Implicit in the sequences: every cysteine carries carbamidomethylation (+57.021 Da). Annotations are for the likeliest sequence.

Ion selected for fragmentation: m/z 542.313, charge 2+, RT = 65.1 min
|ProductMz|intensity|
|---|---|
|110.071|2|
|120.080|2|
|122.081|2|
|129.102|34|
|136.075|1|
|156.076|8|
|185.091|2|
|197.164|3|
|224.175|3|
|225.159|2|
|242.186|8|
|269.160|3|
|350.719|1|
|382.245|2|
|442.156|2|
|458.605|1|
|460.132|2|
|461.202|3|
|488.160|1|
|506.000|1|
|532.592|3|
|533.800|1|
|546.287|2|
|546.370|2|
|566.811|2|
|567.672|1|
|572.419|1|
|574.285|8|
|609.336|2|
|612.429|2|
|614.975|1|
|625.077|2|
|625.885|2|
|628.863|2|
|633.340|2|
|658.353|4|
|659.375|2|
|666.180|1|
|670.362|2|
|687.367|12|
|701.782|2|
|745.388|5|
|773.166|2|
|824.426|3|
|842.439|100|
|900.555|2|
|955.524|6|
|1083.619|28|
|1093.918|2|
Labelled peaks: 110.071 -> imm. H | 120.080 -> imm. F | 156.076 -> y1 | 185.091 -> int PS | 224.175 -> b2-H2O | 225.159 -> b2-NH3 | 242.186 -> b2 | 269.160 -> y2 | 382.245 -> y3 | 461.202 -> int PSFE | 533.800 -> precursor-NH3²⁺ | 574.285 -> int PSFEL | 658.353 -> y5 | 687.367 -> int PSFELL | 745.388 -> y6 | 824.426 -> y7-H2O | 842.439 -> y7 | 955.524 -> y8 | 1083.619 -> precursor
Ranked matches:
1. KLPSFELLH (very high, 99%)
Formula: C52H82N12O13
Share of listed intensity explained: 70%
Bonds covered: 7 of 8
Protein: DNA damage-binding protein 1 (DDB1, Q16531)
Position in protein: 570-578
Measured neutral mass: 1082.611 Da
Residues the ladder does not order: F5-E6

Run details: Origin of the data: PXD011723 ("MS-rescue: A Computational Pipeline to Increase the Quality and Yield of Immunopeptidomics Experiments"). Species: Homo sapiens. Protease digestion: not performed. These spectra were measured on Orbitrap Fusion Lumos.